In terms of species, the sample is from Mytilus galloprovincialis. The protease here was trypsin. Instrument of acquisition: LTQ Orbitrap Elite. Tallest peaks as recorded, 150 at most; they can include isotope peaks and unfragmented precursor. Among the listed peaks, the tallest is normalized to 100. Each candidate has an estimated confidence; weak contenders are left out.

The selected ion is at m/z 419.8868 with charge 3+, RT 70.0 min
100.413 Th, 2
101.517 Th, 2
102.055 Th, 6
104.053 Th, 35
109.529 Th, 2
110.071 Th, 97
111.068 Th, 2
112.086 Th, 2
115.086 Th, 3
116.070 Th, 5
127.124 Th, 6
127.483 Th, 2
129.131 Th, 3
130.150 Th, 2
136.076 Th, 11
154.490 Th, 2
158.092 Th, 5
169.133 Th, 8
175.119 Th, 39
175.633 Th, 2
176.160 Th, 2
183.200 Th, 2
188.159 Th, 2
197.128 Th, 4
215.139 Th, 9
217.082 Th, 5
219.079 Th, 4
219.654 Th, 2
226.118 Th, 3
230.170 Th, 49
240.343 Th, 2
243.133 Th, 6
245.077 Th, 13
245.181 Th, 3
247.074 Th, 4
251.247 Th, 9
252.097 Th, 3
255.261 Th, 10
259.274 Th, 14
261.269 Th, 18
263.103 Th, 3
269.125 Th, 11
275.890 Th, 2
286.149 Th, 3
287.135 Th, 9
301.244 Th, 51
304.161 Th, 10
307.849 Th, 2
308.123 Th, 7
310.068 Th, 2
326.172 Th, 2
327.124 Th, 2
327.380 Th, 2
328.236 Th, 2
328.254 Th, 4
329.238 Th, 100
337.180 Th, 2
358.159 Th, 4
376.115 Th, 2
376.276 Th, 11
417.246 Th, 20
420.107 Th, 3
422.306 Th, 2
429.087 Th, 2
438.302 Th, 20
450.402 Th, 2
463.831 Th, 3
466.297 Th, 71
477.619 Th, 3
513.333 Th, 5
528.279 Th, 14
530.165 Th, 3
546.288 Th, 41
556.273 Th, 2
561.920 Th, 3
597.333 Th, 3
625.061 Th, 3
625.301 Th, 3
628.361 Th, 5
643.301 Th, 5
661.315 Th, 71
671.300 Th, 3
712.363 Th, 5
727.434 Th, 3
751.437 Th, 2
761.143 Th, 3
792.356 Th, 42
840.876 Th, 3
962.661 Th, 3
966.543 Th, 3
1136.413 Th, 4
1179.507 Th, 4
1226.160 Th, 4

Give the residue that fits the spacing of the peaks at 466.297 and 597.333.
The residue matching the gap of 131.036 is methionine (M), residue mass 131.040.

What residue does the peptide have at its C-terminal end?
Arginine, symbol R.

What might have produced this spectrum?
[TMT6plex]-VHMN[Deamidated]ELER
Estimated probability: 99%
Next best: nothing close

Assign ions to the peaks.
b1+ at 329.238; imm H at 110.071; y5+ at 661.315; b2+ at 466.297; a1+ at 301.244; intact tag at 230.170; y6+ at 792.356; y4+ at 546.288; y1+ at 175.119; imm M at 104.053; a2+ at 438.302; y3+ at 417.246; y4-H2O+ at 528.279; internal-N[Deamidated]E at 245.077; y2+ at 304.161; y2-NH3+ at 287.135; internal-EL-CO at 215.139; internal-EL at 243.133; reporter at 127.124; imm E at 102.055; internal-N[Deamidated]E-CO at 217.082; b4+ at 712.363; y1-NH3+ at 158.092; y5-H2O+ at 643.301; internal-N[Deamidated]EL at 358.159; internal-MN[Deamidated]-CO at 219.079; internal-MN[Deamidated] at 247.074; y2-H2O+ at 286.149; b3+ at 597.333; reporter at 129.131; imm R-NH3 at 112.086; internal-MN[Deamidated]E at 376.115

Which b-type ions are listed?
b1, b2, b3 and b4.

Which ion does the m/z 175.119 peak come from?
m/z 175.119 represents y1+, namely the last residue (R), charge 1+.

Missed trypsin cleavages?
No.

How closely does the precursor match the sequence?
Theoretical m/z 419.8868; mass error 0.0 ppm.